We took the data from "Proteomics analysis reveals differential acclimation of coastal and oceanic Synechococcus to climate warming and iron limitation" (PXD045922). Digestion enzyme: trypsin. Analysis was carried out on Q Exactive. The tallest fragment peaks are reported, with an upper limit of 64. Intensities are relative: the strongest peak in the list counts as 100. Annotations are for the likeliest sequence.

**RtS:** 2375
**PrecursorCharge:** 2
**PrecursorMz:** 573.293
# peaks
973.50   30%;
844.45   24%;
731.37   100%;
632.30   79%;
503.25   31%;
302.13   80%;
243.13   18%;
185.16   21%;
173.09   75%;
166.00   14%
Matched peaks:
731.37  y(6)+
302.13  b(3)+
632.30  y(5)+
173.09  b(2)+
503.25  y(4)+
844.45  y(7)+
243.13  internal EL
Leading candidate: TAELVEAQER
P(correct): 0.99
Mods: none
Bond coverage: 5 of 9
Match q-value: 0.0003
Stretches of unproven order: T1-A2, A7-R10